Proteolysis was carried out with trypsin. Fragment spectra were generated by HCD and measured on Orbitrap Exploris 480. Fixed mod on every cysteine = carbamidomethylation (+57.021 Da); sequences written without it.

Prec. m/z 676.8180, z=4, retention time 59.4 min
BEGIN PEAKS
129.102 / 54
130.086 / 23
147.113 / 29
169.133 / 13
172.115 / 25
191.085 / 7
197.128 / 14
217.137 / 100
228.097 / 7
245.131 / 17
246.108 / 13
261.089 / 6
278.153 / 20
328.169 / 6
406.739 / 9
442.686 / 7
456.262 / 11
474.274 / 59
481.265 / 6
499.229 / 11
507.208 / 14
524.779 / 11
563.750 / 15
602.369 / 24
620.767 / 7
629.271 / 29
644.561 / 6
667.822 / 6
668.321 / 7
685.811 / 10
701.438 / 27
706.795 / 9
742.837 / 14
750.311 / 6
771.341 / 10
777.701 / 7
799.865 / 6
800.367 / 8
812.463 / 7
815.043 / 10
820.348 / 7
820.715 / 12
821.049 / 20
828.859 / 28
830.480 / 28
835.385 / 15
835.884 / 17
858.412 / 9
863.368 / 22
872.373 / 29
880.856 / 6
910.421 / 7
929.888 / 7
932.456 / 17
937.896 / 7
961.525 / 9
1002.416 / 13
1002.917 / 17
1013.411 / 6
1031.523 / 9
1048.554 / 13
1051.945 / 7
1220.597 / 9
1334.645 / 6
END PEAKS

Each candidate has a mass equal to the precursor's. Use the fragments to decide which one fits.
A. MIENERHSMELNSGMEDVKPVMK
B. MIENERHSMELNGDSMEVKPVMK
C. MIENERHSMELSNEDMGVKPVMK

MIENERHSMELNGDSMEVKPVMK, listed as B. Tally of matched b and y ions: 19 for A, 28 for B and 17 for C.

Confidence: 99%
Peak annotations: 129.102 is y1-H2O | 130.086 is y1-NH3 | 147.113 is y1 | 169.133 is internal PV-CO | 197.128 is internal PV | 217.137 is a2 | 245.131 is b2 | 261.089 is internal ME | 278.153 is y2 | 328.169 is internal PVM | 406.739 is y7-H2O++ | 456.262 is y4-H2O | 474.274 is y4 | 481.265 is y8++ | 499.229 is b8++ | 524.779 is y9++ | 602.369 is y5 | 629.271 is b10++ | 667.822 is y12++ | 668.321 is y12++ M+1 | 685.811 is b11++ | 701.438 is y6 | 742.837 is b12++ | 771.341 is b13++ | 777.701 is y20+++ | 812.463 is y7-H2O | 820.348 is b14-NH3++ | 820.715 is y21+++ | 821.049 is y21+++ M+1 | 828.859 is b14++ | 830.480 is y7 | 858.412 is y22+++ | 863.368 is b15-H2O++ | 872.373 is b15++ | 910.421 is b7 | 937.896 is b16++ | 961.525 is y8 | 1002.416 is b17++ | 1002.917 is b17++ M+1 | 1031.523 is y9-NH3 | 1048.554 is y9 | 1051.945 is b18++ | 1220.597 is y11 | 1334.645 is y12